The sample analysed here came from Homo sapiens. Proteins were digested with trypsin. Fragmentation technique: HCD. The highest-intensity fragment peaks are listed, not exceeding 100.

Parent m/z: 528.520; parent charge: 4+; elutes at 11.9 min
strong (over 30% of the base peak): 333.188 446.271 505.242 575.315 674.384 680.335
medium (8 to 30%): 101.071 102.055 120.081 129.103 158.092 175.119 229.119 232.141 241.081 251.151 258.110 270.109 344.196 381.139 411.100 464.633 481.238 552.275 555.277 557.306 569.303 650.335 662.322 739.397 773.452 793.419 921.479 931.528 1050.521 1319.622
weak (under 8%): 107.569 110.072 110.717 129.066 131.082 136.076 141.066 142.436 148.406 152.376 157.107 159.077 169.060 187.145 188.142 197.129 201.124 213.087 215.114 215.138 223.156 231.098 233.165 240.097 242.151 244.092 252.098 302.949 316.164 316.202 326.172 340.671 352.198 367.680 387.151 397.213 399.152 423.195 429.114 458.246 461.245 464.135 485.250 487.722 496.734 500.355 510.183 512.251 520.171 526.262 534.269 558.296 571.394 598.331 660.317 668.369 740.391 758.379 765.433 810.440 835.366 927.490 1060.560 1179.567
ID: LHTEAQIQEEGTVVELTGR as its M+1 isotope (90%)
Chemical formula: C89H148N26O33; Calculated monoisotopic mass: 2109.0702 Da; Cleavages seen: 16 of 18; Protein: Alpha-2-macroglobulin (A2M, P01023); Location: 320-338; Stretches of unproven order: L1-H2, G11-T12
Marked peaks: y5 at 575.315; y4 at 446.271; b6 at 680.335; y3 at 333.188; y6 at 674.384; b7 at 793.419; y1 at 175.119; b2 at 251.151; b5 at 552.275; y2 at 232.141; immonium E at 102.055; y5-H2O at 557.306; b8 at 921.479; immonium Q at 101.071; b12-H2O at 1319.622; y7 at 773.452; int. VE at 229.119; b9 at 1050.521; y12-H2O²⁺ at 650.335; y1-NH3 at 158.092; int. QE at 258.110; y9 at 931.528; b6-H2O at 662.322; b4 at 481.238; immonium H at 110.072; int. TV at 201.124; b12-H2O²⁺ at 660.317; int. LT-H2O at 197.129; b6²⁺ at 340.671; b5-H2O at 534.269; int. GT at 159.077; b10 at 1179.567; int. QI at 242.151; int. GT-CO at 131.082; b3 at 352.198; b7²⁺ at 397.213; int. LT-CO at 187.145; y10 at 1060.560; int. TE at 231.098; y2-NH3 at 215.114; int. QE-H2O at 240.097; y3-NH3 at 316.164; a2 at 223.156; y1-H2O at 157.107; b8²⁺ at 461.245; int. QEE at 387.151; int. TE-H2O at 213.087; int. LT at 215.138; int. GT-H2O at 141.066